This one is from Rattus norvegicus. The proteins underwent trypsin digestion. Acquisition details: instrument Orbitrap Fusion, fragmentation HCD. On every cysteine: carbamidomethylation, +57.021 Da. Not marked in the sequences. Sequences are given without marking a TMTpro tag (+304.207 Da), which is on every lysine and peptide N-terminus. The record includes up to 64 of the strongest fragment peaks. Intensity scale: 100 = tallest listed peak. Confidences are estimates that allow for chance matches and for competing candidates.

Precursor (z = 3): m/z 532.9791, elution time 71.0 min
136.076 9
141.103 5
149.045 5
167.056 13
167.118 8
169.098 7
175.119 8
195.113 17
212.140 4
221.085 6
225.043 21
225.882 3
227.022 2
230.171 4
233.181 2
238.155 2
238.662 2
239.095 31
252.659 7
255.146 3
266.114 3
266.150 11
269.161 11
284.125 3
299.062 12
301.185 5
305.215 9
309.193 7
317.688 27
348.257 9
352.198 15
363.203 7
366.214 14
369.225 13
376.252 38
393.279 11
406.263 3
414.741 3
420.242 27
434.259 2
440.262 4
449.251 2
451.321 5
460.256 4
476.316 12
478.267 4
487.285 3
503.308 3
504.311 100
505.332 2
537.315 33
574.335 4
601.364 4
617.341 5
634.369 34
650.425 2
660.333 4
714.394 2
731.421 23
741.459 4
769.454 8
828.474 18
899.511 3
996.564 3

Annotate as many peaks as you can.
175.119 -> y1, 369.225 -> y3, 440.262 -> y4, 537.315 -> y5, 269.161 -> y5^2, 634.369 -> y6, 317.688 -> y6^2, 731.421 -> y7, 366.214 -> y7^2, 828.474 -> y8, 414.741 -> y8^2, 899.511 -> y9, 996.564 -> y10, 376.252 -> b1, 504.311 -> b2, 601.364 -> b3, 769.454 -> b5, 255.146 -> y2-NH3, 352.198 -> y3-NH3, 617.341 -> y6-NH3, 714.394 -> y7-NH3, 487.285 -> b2-NH3, 348.257 -> a1, 476.316 -> a2, 741.459 -> a5, 141.103 -> internal-PA-CO, 167.118 -> internal-PP-CO, 169.098 -> internal-PA, 195.113 -> internal-PP, 266.150 -> internal-PPA, 363.203 -> internal-PPAP, 460.256 -> internal-PPAPP, 305.215 -> whole tag

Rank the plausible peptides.
AQPPAPPPPAPPR
Assignment confidence: near certain

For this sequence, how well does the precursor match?
By calculation the m/z is 532.9776, which means an error of +2.9 ppm.